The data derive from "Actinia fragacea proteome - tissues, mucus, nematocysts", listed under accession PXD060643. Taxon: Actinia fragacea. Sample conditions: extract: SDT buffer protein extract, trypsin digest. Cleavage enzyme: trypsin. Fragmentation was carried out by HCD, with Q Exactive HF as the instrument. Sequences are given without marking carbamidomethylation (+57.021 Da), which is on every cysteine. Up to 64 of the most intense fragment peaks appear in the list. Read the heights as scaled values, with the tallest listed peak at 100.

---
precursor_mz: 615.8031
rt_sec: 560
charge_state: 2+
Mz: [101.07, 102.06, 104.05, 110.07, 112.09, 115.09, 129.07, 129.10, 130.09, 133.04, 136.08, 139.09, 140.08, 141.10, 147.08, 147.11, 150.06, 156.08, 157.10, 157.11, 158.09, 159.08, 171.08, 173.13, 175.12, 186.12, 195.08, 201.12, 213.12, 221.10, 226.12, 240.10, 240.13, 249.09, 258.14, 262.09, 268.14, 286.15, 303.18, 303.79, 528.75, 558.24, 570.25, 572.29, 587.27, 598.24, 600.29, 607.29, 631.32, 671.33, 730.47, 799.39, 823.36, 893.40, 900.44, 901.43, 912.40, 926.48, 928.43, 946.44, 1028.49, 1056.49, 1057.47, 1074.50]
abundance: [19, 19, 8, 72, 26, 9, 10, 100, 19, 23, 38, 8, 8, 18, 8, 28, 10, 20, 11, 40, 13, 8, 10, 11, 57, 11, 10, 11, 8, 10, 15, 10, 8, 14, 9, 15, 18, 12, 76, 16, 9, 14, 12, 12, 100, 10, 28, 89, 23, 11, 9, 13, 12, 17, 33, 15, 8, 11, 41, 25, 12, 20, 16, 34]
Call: RQWEAQEQR
Confidence in the match: 99%
Modified residues: none
Calculated mass: 1229.5901 Da
Mass error: +1.2 ppm
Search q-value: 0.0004
Stretches of unproven order: W3-E4
Matched peaks: 175.12 (y_1), 303.18 (y_2), 631.32 (y_5), 946.44 (y_7), 1074.50 (y_8), 600.29 (b_4), 671.33 (b_5), 799.39 (b_6), 928.43 (b_7), 1056.49 (b_8), 528.75 (b_8++), 157.11 (y_1-H2O), 158.09 (y_1-NH3), 286.15 (y_2-NH3), 1057.47 (y_8-NH3), 268.14 (b_2-NH3), 900.44 (a_7), 1028.49 (a_8), 607.29 (prec-NH3++), 101.07 (imm(Q)), 102.06 (imm(E)), 112.09 (imm(R-NH3))